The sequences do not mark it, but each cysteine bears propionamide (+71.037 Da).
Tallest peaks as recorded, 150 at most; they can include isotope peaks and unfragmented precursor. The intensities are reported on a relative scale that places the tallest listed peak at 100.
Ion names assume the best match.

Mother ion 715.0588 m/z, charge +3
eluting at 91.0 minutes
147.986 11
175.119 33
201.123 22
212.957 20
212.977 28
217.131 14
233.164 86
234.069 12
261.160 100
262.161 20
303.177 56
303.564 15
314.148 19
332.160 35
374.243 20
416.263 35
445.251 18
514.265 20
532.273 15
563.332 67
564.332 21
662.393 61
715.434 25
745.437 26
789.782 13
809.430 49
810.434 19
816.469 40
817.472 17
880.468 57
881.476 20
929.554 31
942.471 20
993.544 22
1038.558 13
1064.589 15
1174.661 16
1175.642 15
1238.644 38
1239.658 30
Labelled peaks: 175.119 = y1 +R; 303.177 = y3 +GA; 416.263 = y4 +L; 563.332 = y5 +F; 662.393 = y6 +V; 809.430 = y7 +M[Oxidation]; 880.468 = y8 +A; 993.544 = y9 +L; 1064.589 = y10 +A; 1238.644 = y12 +SS; 261.160 = b2 +IF; 374.243 = b3 +I; 745.437 = y7-64; 816.469 = y8-64; 929.554 = y9-64; 1174.661 = y12-64; 233.164 = a2; 201.123 = int IS; 314.148 = int SPF-18; 332.160 = int SPF; 532.273 = int PFSIS; 262.161 = b2 isotope; 564.332 = y5 isotope; 810.434 = y7 isotope; 817.472 = y8-64 isotope; 881.476 = y8 isotope
Rank 1: IFISPFSISSALAM[Oxidation]VFLGAR
Match probability: 99%
Alternative assignments: n/a
Precursor mass error: -0.1 ppm
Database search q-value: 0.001
Protein match: Leukocyte elastase inhibitor (SERPINB1, Q1JPB0)
Protein's organism: Bos taurus
Measured neutral mass: 2142.155 Da

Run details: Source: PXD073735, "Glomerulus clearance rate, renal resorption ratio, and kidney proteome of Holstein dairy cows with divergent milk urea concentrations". Sample from Bos taurus. Experimental condition: strain: German Holstein; material: kidney cortex and medulla; medium: total mixed ration, 15% crude protein. The sample was digested using trypsin. Instrument of acquisition: Q Exactive HF.